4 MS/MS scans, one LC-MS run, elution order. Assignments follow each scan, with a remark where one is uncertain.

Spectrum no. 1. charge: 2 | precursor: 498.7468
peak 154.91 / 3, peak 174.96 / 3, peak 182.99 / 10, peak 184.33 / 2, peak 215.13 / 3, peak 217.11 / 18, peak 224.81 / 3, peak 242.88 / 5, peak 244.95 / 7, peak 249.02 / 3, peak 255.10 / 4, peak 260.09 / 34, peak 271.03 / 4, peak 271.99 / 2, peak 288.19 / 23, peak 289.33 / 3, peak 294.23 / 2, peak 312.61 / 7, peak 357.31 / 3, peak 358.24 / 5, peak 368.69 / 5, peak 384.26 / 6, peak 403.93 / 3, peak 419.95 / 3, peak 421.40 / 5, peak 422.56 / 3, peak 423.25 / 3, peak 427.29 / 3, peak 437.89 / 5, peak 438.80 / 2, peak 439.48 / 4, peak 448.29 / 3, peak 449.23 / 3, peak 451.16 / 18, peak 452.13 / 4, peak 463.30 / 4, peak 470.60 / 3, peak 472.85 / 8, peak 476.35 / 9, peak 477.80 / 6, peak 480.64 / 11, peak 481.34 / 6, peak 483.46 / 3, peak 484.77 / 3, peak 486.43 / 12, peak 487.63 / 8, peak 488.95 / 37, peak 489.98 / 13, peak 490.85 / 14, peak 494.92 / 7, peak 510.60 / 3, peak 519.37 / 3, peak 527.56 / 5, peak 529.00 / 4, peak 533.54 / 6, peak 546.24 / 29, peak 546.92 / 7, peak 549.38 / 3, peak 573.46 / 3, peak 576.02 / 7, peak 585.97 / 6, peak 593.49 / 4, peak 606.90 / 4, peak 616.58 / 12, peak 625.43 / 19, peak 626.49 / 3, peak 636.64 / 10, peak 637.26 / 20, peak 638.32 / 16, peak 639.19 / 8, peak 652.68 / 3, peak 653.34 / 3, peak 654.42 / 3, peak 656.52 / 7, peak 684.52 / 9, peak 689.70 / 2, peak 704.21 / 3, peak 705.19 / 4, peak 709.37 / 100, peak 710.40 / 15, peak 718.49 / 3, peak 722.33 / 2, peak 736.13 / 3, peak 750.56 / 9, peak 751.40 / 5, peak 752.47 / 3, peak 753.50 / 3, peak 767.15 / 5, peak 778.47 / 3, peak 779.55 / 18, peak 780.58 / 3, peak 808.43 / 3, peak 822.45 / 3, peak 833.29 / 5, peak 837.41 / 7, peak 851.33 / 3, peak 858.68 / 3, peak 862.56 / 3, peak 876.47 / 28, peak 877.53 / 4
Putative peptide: C[+71.0371]LAMGM[+15.9949]KR
Est. probability: 50%
Other candidates: C[+71.0371]LAM[+15.9949]GMKR - 40%
The peaks do not settle the modification site.
Source protein: Retinoic acid receptor RXR-alpha (RXRA, P19793); Position in protein: 195-202; Taxon: Homo sapiens
Fragment ions for the leading candidate: a2+ (260.09); b2+ (288.19); y6+ (709.37); y6+ isotope (710.40)

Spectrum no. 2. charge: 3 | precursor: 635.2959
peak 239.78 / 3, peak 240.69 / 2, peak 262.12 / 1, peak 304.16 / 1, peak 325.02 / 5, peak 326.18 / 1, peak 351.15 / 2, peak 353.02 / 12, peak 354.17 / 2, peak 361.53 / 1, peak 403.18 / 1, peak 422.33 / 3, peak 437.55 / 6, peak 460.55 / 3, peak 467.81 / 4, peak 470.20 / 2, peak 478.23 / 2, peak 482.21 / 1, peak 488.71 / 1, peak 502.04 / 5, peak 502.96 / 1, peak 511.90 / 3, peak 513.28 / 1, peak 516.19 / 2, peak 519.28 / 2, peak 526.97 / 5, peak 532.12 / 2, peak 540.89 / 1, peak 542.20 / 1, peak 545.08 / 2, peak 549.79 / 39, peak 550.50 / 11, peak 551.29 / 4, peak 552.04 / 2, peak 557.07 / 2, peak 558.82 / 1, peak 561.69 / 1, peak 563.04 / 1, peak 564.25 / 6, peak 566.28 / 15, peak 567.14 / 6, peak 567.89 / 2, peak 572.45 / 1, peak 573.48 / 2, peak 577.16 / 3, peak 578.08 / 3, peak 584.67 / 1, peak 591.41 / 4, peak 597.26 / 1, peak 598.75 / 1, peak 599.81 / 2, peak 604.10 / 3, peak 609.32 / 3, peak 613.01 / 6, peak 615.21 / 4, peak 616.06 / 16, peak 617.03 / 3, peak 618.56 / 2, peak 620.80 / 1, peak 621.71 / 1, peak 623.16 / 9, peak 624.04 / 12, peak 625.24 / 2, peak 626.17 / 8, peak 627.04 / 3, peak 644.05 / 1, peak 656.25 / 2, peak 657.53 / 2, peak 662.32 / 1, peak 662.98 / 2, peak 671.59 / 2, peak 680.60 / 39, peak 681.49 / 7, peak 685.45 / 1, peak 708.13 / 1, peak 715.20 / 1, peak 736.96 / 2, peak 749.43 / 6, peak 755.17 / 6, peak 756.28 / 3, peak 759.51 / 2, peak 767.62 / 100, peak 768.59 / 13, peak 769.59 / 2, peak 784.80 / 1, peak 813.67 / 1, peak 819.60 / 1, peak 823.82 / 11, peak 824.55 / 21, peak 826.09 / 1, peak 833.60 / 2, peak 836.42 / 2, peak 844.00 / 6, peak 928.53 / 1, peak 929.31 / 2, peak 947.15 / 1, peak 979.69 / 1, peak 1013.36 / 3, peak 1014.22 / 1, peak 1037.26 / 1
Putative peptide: EQIC[+71.0371]EVEEGDKPDVDK
Est. probability: 90%
Other candidates: none in contention
Source protein: Retinaldehyde dehydrogenase 3 (ALDH1A3, P47895); Position in protein: 58-73; Taxon: Homo sapiens
Fragment ions: b3-H2O+ (353.02); b3-H2O+ isotope (354.17); y9++ (502.04); b8++ (516.19); y14+++ (549.79); y10++ (566.28); y5+ (573.48); y11++ (616.06); y12++ (680.60); y13++ (767.62); y14++ (823.82)

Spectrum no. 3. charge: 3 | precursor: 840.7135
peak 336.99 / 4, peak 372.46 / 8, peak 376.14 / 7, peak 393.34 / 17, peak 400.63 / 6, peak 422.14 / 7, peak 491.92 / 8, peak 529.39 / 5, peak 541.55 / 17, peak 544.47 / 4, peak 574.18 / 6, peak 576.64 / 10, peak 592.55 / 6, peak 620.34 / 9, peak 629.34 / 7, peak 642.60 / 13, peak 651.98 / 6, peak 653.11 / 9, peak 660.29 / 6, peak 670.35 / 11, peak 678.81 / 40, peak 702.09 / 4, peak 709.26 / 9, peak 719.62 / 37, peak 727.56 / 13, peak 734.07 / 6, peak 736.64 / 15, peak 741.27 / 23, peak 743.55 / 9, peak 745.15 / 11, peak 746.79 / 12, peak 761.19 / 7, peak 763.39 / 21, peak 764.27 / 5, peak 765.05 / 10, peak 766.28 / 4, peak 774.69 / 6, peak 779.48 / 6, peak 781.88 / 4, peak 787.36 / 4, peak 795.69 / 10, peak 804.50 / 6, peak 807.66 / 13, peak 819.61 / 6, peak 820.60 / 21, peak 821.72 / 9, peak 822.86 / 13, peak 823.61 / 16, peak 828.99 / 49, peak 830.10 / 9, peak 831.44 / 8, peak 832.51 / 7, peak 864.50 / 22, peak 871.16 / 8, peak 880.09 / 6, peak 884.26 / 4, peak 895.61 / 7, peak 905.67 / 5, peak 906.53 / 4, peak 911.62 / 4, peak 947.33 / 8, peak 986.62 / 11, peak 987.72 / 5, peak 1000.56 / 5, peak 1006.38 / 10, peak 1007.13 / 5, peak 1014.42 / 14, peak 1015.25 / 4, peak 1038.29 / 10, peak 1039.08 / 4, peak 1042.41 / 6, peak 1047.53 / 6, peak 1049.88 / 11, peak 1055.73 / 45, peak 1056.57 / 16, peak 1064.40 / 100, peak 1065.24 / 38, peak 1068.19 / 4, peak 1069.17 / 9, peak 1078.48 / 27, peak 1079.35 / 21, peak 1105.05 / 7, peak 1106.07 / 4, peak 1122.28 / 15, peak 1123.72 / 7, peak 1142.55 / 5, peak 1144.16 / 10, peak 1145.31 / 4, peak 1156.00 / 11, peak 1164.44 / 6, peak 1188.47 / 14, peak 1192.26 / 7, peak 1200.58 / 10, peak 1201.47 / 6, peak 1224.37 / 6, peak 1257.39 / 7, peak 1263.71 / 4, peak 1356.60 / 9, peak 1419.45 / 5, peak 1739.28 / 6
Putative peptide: HTQENC[+71.0371]ETWGVNGETGTLVDMK
Est. probability: 90%
Other candidates: none in contention
Source protein: T-complex protein 1 subunit gamma (CCT3, P49368); Position in protein: 470-491; Taxon: Homo sapiens
Fragment ions: y3-NH3+ (376.14); y3+ (393.34); b10++ (629.34); b11++ (678.81); y7+ (763.39); y15++ (804.50); b14++ (828.99); y8+ (864.50); b8+ (1014.42); b19-H2O++ (1055.73); b19++ (1064.40); b20++ (1122.28); y11+ (1164.44); y21++ (1192.26); b9+ (1200.58); b9+ isotope (1201.47); b10+ (1257.39); y12+ (1263.71); b11+ (1356.60)

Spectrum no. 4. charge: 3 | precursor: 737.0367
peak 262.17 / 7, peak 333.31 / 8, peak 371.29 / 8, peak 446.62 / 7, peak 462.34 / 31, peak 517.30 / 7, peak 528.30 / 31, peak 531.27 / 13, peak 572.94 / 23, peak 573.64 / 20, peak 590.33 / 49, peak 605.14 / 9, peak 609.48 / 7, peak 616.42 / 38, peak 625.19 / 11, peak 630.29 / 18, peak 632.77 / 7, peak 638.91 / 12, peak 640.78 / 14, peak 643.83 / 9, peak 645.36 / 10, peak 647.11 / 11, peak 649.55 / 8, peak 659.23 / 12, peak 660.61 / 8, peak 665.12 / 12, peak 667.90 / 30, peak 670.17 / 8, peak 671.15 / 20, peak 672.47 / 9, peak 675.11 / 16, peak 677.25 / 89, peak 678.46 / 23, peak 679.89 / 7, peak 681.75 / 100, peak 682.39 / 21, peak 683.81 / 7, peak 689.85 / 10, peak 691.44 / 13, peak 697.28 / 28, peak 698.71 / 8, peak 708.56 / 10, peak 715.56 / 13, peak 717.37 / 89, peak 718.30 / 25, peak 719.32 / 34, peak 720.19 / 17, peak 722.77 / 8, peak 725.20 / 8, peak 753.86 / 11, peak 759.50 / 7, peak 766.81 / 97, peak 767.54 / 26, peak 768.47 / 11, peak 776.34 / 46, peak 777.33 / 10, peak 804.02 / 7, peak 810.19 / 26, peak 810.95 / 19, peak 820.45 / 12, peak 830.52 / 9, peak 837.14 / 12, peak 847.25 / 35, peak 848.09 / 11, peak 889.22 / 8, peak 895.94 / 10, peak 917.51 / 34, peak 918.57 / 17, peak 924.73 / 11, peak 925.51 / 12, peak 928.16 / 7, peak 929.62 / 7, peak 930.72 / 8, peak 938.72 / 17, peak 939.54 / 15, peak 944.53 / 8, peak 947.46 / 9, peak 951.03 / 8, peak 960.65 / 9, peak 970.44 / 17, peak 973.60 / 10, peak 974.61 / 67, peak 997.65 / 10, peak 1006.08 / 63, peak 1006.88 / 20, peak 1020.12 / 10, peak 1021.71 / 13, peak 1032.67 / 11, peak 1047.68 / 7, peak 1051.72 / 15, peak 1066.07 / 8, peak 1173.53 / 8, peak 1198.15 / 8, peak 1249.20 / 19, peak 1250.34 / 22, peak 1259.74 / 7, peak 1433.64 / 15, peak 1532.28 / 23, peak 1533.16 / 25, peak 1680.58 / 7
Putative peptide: VVYGGGAAEISC[+71.0371]ALAVSQEADK
Est. probability: 90%
Other candidates: none in contention
Source protein: T-complex protein 1 subunit epsilon (CCT5, P48643); Position in protein: 418-439; Taxon: Homo sapiens
Fragment ions: y2+ (262.17); y3+ (333.31); y4+ (462.34); y5+ (590.33); b13-H2O++ (616.42); b13++ (625.19); y12++ (647.11); y6+ (677.25); b14++ (681.75); b15-H2O++ (708.56); b15++ (717.37); b16++ (766.81); y7+ (776.34); y7+ isotope (777.33); y8+ (847.25); y8+ isotope (848.09); y18++ (895.94); b10+ (917.51); b10+ isotope (918.57); y19++ (924.73); y9+ (960.65); b20++ (974.61); y20++ (1006.08); b15+ (1433.64)

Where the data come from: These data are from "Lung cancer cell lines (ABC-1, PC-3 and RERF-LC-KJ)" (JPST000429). The sample was prepared from Homo sapiens. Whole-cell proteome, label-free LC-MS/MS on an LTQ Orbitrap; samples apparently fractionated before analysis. The sample: strain: ABC-1; material: cells; health: lung adenocarcinoma. Peptides were produced with trypsin as the protease. Acquired on LTQ Orbitrap with CID. MS2 resolution: low (0.5 m/z tolerance).